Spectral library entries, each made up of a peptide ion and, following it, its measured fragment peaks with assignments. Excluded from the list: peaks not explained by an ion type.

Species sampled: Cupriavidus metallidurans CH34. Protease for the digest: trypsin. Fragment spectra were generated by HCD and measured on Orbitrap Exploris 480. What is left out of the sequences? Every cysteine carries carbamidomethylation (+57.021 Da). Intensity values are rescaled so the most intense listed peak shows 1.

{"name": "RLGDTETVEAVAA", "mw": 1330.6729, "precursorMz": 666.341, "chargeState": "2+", "msms": [[1072.523,1.00,"b10"],[1001.491,0.68,"b9"],[427.722,0.48,"b8-H2O²⁺"],[773.382,0.47,"b7"],[872.446,0.41,"b8"],[161.092,0.32,"y2"],[755.367,0.29,"b7-H2O"],[501.251,0.26,"b9²⁺"],[378.188,0.22,"b7-H2O²⁺"],[672.329,0.19,"b6"],[171.113,0.18,"int. LG"],[143.118,0.16,"int. LG-CO"],[229.118,0.13,"int. VE"],[1171.599,0.13,"b11"],[436.726,0.11,"b8²⁺"],[492.245,0.11,"b9-H2O²⁺"],[854.437,0.10,"b8-H2O"],[387.186,0.08,"b7²⁺"]]}
How sure: confident, 98%

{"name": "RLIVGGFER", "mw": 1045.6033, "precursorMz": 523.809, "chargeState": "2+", "msms": [[175.119,1.00,"y1"],[120.081,0.69,"F immonium"],[515.295,0.54,"precursor-NH3²⁺"],[890.512,0.44,"y8"],[112.087,0.28,"R-NH3 immonium"],[844.502,0.24,"a8"],[872.505,0.23,"b8"],[777.434,0.16,"y7"],[664.341,0.13,"y6"],[262.117,0.13,"int. GGF"],[565.262,0.13,"y5"],[743.442,0.13,"b7"],[157.108,0.13,"y1-H2O"]]}
How sure: confident, 99%

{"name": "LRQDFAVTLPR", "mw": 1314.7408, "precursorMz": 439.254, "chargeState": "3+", "msms": [[486.304,1.00,"y4"],[513.277,0.74,"b4"],[175.118,0.67,"y1"],[731.385,0.56,"b6"],[272.171,0.45,"y2"],[585.371,0.36,"y5"],[660.345,0.34,"b5"],[703.386,0.33,"a6"],[255.146,0.32,"y2-NH3"],[385.255,0.21,"y3"],[257.141,0.21,"b4²⁺"]]}
How sure: confident, 99%

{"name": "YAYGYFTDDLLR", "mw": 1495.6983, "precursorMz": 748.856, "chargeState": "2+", "msms": [[1099.540,1.00,"y9"],[879.456,0.90,"y7"],[207.112,0.86,"a2"],[235.108,0.60,"b2"],[732.386,0.58,"y6"],[1262.600,0.57,"y10"],[175.119,0.49,"y1"],[1042.513,0.41,"y8"],[516.311,0.35,"y4"],[401.287,0.32,"y3"],[1333.643,0.19,"y11"],[221.092,0.17,"int. YG"],[631.346,0.16,"y5"],[193.097,0.12,"int. YG-CO"],[292.130,0.12,"int. AYG"],[384.154,0.10,"int. YGY"],[288.205,0.10,"y2"],[455.197,0.06,"b4"],[158.092,0.06,"y1-NH3"]]}
How sure: confident, 99%